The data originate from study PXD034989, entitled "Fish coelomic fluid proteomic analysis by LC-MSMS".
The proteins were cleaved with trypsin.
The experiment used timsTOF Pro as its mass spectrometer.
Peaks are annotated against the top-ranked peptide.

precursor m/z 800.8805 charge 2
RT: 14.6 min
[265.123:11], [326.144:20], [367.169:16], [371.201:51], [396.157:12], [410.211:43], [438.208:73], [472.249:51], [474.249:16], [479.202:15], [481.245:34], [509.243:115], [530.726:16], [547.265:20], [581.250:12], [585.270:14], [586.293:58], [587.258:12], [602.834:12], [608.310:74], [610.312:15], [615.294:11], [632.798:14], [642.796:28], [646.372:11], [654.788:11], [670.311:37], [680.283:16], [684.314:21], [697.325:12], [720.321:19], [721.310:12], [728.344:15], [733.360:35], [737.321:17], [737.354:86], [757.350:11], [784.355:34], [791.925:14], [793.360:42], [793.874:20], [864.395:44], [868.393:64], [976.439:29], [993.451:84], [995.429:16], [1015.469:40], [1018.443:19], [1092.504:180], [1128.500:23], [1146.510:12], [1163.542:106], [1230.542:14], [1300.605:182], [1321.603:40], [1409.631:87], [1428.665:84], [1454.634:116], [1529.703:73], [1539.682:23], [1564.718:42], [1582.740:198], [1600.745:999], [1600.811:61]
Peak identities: 326.144 int(THS), 367.169 int(TQH), 371.201 y3, 410.211 a4, 438.208 b4, 472.249 y4, 509.243 b5, 586.293 y5, 608.310 b6, 684.314 b12^2+, 720.321 b7-17, 733.360 y6, 737.354 b7, 864.395 y7, 868.393 b8, 993.451 y8, 1015.469 b9, 1092.504 y9, 1146.510 y10-17, 1163.542 y10, 1230.542 b11, 1300.605 y11, 1428.665 y12, 1454.634 b13, 1529.703 y13, 1600.745 precursor
Ranked matches:
  ATQHAVEMFNTHSK (0.99)
Modifications: none
Elemental formula: C68H105N21O22S
Precursor error: +0.0 ppm
Intensity explained: 72%
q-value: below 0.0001
Protein match: Si:busm1-57f23.1 (si:busm1-57f23.1, A0A8D0APT2)
Order taken from the database: none